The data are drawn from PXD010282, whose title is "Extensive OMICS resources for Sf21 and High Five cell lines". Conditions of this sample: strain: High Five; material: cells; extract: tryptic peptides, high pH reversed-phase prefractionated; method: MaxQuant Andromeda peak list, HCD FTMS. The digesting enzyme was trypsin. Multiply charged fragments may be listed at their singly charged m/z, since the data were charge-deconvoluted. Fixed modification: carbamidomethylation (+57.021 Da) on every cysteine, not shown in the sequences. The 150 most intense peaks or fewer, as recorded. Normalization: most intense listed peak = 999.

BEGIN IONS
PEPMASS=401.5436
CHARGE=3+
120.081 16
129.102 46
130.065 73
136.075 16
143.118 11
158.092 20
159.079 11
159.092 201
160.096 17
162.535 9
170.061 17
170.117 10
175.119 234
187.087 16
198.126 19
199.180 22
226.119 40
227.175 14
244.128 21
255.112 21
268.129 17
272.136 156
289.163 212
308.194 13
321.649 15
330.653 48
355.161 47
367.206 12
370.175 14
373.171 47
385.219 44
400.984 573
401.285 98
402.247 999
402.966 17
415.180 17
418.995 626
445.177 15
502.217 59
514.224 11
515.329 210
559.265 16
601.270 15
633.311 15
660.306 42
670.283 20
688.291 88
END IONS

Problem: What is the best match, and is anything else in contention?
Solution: DKEEWLINR (confident, 99%)

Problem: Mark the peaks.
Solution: 175.119 = y(1), 289.163 = y(2), 515.329 = y(4), 244.128 = b(2), 373.171 = b(3), 187.087 = b(3)(2+), 502.217 = b(4), 688.291 = b(5), 158.092 = y(1)-NH3, 272.136 = y(2)-NH3, 385.219 = y(3)-NH3, 226.119 = b(2)-H2O, 355.161 = b(3)-H2O, 670.283 = b(5)-H2O, 199.180 = LI-CO internal, 227.175 = LI internal, 159.092 = imm. W, 160.096 = imm. W isotope

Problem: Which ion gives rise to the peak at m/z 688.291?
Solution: At m/z 688.291: b(5), corresponding to the first 5 residues (DKEEW), charge 1+.

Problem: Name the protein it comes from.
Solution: Uncharacterized protein LOC113495268 (LOC113495268, A0A7E5VN32, Trichoplusia ni), residues 310 to 318; number of other genes with the same peptide: 1.

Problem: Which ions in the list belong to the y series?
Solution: y1, y2 and y4.

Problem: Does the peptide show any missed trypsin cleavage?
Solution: 1, on the C-terminal side of K2.